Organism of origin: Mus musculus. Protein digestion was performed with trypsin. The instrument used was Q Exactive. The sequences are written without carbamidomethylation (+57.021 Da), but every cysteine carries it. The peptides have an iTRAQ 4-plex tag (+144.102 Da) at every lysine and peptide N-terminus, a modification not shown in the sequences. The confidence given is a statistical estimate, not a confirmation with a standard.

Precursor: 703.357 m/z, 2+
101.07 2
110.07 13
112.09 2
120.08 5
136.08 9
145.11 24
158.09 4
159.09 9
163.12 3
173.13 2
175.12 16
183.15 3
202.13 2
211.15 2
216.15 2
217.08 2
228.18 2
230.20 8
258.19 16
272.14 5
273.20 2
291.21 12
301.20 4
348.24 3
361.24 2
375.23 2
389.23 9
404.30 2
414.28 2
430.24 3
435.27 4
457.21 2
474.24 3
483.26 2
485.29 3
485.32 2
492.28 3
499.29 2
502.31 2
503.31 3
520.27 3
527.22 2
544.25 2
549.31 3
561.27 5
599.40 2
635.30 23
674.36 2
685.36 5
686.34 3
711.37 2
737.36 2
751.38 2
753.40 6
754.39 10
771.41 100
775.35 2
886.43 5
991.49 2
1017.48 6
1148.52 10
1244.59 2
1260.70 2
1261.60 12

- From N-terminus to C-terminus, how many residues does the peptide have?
  Length: 11 residues.

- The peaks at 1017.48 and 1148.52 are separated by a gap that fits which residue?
  Observed 131.04, residue mass 131.04, matched to methionine (M).

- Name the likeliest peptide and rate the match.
  LMMDPLSGQNR (high, 99%)

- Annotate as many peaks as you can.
  y1 = 175.12; y4 = 474.24; y5 = 561.27; y6 = 674.36; y7 = 771.41; y8 = 886.43; y9 = 1017.48; y10 = 1148.52; b1 = 258.19; b2 = 389.23; b3 = 520.27; b4 = 635.30; y1-NH3 = 158.09; y2-NH3 = 272.14; y4-NH3 = 457.21; y5-NH3 = 544.25; y7-H2O = 753.40; y7-NH3 = 754.39; a1 = 230.20; a2 = 361.24; a3 = 492.28; internal PL-CO = 183.15; internal PL = 211.15; internal PLSGQ = 483.26; imm. Q = 101.07; imm. R-NH3 = 112.09; tag ion = 145.11

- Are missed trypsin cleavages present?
  None.